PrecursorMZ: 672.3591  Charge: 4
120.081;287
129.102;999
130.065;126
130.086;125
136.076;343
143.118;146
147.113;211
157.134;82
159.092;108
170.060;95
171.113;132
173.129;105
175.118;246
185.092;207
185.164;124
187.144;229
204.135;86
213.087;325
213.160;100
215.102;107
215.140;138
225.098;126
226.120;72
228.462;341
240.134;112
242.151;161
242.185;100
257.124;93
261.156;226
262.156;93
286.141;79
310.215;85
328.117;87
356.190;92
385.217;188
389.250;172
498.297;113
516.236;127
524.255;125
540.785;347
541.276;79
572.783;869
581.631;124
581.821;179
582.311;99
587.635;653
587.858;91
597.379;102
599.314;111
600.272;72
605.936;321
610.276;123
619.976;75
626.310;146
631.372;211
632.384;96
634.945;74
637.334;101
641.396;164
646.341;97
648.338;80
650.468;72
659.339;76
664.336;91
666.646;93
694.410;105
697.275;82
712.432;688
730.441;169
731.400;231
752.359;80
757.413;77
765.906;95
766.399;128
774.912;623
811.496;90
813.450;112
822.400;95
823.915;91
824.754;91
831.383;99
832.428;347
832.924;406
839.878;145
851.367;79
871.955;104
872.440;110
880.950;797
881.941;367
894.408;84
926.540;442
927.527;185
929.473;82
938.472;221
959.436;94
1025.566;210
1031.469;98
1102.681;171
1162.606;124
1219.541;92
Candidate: LTLKGGAAVDPDSGLEHSAHVLEKGGK
Posterior probability: 0.99
Calculated mass: 2685.4086 Da
Error: -0.5 ppm
Bonds covered: 17 of 26
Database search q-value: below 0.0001
From protein: Poly [ADP-ribose] polymerase 1 (PARP1, P09874)
Location: 525-551
Neutral mass: 2685.407 Da
Fragment assignments: 129.102 y1-H2O, 880.950 y17^2+, 712.432 b8, 587.635 y17^3+, 774.912 y15^2+, 926.540 b10, 832.924 y16^2+ iso1, 832.428 y16^2+, 731.400 y14^2+, 187.144 a2, 261.156 y3, 938.472 y18^2+, 147.113 y1, 631.372 y6, 1025.566 y10, 581.821 y11^2+, 389.250 y4, 730.441 y7, 641.396 b7, 242.151 internal AAV, 215.140 b2, 766.399 y15-NH3^2+, 130.086 y1-NH3, 872.440 y17-NH3^2+, 871.955 y17-H2O^2+, 637.334 y12-H2O^2+, 646.341 y12^2+, 765.906 y15-H2O^2+, 257.124 internal GGAA, 824.754 y25^3+, 823.915 y16-NH3^2+, 811.496 b9, 328.117 internal DPD, 204.135 y2, 310.215 b3-H2O, 929.473 y18-H2O^2+, 286.141 internal AVD

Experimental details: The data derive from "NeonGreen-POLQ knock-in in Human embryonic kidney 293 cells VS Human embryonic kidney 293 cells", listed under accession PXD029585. Sample organism: Homo sapiens. Sample conditions: strain: HEK-293T; material: nuclear extract; extract: mNeonGreen-Trap immunoprecipitation. The digestion used trypsin. How were the spectra acquired? On Orbitrap Exploris 480, using HCD.